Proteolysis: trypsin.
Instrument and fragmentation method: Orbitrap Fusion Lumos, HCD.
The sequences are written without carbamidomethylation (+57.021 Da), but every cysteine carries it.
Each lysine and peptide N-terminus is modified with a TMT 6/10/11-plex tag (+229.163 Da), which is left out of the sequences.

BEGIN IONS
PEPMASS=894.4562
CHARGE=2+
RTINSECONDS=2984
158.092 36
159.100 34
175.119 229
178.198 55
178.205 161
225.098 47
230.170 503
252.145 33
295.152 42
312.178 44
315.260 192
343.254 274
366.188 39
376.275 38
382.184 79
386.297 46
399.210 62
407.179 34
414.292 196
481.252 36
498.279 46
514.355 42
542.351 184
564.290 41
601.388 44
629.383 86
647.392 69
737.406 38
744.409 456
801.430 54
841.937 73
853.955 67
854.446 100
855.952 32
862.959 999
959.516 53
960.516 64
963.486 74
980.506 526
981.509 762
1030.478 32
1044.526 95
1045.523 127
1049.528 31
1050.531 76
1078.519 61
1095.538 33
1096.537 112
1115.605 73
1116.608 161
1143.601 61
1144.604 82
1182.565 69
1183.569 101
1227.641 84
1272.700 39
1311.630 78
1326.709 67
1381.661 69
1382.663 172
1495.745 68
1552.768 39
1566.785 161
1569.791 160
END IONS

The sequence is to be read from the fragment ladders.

The neutral mass of the precursor (m/z 894.4562, 2+) is 1786.898 Da.

y series, C-terminal residue first, counted from water plus a proton (19.018):
y1 175.119: +156.101 = R
y2 312.178: +137.059 = H
y3 399.210: +87.032 = S
y4 498.279: +99.069 = V
MH+ minus the last y ion: 1289.63 = an unassigned stretch

From the N-terminus, the b series, with one proton (1.007) as its origin:
b1 343.254: +342.247 = L/I with the terminal +229.16
b2 414.292: +71.038 = A
b3 542.351: +128.059 = Q
b4 629.383: +87.032 = S
b5 744.409: +115.026 = a mass that would fit D
b6 801.430: +57.021 = G
b8 1044.526: +243.096 = a gap that may be D + Q, or E + N, or G + W (this step gives no order)
b9 1143.601: +99.075 = V

b 1143.601 plus y 498.279 differs from the neutral mass plus two protons by 147.03 = M(+15.99)

What the steps support is LAQS<115.026>G<243.096>VM[Oxidation]VSHR; they leave the rest open. Leu and Ile weigh the same, so both are written L.

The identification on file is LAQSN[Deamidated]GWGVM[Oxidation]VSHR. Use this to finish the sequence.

N[Deamidated] weighs 115.027, for the gap of 115.026.
WG weighs 243.101, for the gap of 243.096.
Total: 1786.899 Da calculated, 1786.898 Da from the precursor.

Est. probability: 0.99
Peak assignments: 175.119 -> y1; 312.178 -> y2; 399.210 -> y3; 498.279 -> y4; 343.254 -> b1; 414.292 -> b2; 542.351 -> b3; 629.383 -> b4; 744.409 -> b5; 801.430 -> b6; 1044.526 -> b8; 1143.601 -> b9; 158.092 -> y1-NH3; 295.152 -> y2-NH3; 382.184 -> y3-NH3; 481.252 -> y4-NH3; 737.406 -> y7-CH4SO; 980.506 -> y9-CH4SO; 1095.538 -> y10-CH4SO; 1182.565 -> y11-CH4SO; 1381.661 -> y13-CH4SO; 315.260 -> a1; 386.297 -> a2; 514.355 -> a3; 601.388 -> a4; 1115.605 -> a9; 230.170 -> intact tag; 1144.604 -> b9 M+1; 1183.569 -> y11-CH4SO M+1